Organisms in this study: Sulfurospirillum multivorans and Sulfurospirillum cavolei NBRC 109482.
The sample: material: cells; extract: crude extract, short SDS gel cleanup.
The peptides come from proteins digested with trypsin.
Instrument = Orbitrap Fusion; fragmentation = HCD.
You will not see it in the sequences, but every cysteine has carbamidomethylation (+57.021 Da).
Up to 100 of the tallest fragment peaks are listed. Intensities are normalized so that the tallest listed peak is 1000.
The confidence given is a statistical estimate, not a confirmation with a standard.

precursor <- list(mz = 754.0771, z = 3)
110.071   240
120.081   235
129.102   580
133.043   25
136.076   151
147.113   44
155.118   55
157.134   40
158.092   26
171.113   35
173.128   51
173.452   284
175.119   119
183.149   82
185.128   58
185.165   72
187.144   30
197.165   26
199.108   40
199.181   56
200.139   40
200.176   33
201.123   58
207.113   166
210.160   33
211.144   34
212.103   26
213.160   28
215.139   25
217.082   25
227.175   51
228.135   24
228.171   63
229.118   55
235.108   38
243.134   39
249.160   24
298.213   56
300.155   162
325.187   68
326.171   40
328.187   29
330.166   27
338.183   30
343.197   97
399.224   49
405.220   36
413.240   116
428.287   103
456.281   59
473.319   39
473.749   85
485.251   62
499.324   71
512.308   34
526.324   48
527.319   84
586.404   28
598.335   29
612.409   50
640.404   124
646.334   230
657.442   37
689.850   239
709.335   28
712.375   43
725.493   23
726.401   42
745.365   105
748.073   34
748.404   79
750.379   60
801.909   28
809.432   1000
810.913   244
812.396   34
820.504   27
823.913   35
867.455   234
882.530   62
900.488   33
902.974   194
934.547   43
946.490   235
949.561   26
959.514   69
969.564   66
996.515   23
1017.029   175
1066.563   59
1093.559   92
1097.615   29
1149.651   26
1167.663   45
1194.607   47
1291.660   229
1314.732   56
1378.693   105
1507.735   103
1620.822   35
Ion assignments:
809.43 → y6
810.91 → y13^2+
110.07 → imm. H
689.85 → y11^2+
120.08 → imm. F
946.49 → y7
867.46 → y14^2+
646.33 → y10^2+
1291.66 → y10
902.97 → y15^2+
1017.03 → y17^2+
300.16 → int. DLA
136.08 → imm. Y
640.40 → b6
175.12 → y1
413.24 → int. DLAL
1378.69 → y11
745.37 → y12-H2O^2+
428.29 → a4
1507.74 → y12
343.20 → b3
1093.56 → y8
473.75 → y7^2+
527.32 → b5
748.40 → prec-NH3^3+
499.32 → a5
959.51 → y16^2+
325.19 → b3-H2O
969.56 → b9
228.17 → b2
485.25 → y3
882.53 → b8
456.28 → b4
1066.56 → y18^2+
185.13 → int. LA
201.12 → int. DL-CO
298.21 → int. LAL
1314.73 → b12
199.18 → int. LI-CO
229.12 → int. DL
227.18 → int. LI
612.41 → a6
399.22 → int. VDLA
1194.61 → y9
1167.66 → b11
712.38 → y5
726.40 → b13^2+
326.17 → b3-NH3
199.11 → int. PT
200.14 → int. NI-CO
157.13 → int. LA-CO
243.13 → int. IE
405.22 → y6^2+
171.11 → int. PT-CO
1620.82 → y13
748.07 → prec-H2O^3+
211.14 → b2-NH3
200.18 → a2
210.16 → b2-H2O
338.18 → y2
328.19 → int. VDL
598.34 → y4
801.91 → y13-H2O^2+
330.17 → int. IES
1149.65 → b11-H2O
212.10 → int. PN
158.09 → y1-NH3
215.14 → int. IE-CO
217.08 → int. ES
228.14 → int. NI
Sequence: KVDLALIESPTFHPNIFYR (99%)
Mods: none; Molecular formula: C107H162N26O28; Mass error: +1.9 ppm; Matched intensity: 77%; Cleavages seen: 18 of 18; Protein match: Transcriptional regulator (SMUL_3277, A0AA86DZK7); Protein positions: 140-158; Organism: Sulfurospirillum multivorans; Precursor neutral mass: 2259.209 Da